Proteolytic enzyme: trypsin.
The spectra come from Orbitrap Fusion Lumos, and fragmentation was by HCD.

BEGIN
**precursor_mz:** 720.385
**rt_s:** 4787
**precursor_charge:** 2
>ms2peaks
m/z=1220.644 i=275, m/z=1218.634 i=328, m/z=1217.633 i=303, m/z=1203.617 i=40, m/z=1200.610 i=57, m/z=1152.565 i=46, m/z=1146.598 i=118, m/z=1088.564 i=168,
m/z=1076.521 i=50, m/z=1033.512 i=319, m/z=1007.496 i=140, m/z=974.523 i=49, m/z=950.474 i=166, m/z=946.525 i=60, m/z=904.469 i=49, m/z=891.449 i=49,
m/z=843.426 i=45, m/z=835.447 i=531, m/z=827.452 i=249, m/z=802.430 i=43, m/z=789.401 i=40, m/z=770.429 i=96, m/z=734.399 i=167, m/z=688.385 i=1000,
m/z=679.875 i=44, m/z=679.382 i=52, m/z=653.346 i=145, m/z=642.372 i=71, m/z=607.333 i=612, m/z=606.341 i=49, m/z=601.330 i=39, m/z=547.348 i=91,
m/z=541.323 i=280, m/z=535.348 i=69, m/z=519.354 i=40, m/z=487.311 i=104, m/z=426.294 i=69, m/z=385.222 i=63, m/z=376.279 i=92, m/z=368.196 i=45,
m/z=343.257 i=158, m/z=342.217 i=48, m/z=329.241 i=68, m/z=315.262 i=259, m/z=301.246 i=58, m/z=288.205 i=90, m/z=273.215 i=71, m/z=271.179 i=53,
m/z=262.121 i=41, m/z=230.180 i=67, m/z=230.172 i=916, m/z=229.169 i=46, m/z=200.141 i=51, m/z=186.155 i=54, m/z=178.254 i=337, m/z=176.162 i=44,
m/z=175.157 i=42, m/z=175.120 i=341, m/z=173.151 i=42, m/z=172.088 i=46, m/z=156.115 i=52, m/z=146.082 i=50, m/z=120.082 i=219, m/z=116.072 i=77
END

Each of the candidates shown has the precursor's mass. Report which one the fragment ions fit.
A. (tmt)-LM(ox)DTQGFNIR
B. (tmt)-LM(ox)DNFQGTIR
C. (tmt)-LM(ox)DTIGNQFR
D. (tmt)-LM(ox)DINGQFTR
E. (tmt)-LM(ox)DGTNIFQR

A

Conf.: firm, 99%
Peak labels:
p-CH4SO^2	688.385
tag ion	230.172
y7	835.447
y1	175.120
y9-CH4SO	1033.512
b3-CH4SO	541.323
a1	315.262
b6-CH4SO	827.452
immonium F	120.082
b8-CH4SO	1088.564
y6	734.399
y8	950.474
b1	343.257
b5-CH4SO	770.429
y2	288.205
b4-CH4SO	642.372
b2-CH4SO	426.294
y3-NH3	385.222
y2-NH3	271.179
y5	606.341
b6	891.449
b7-CH4SO	974.523
b8	1152.565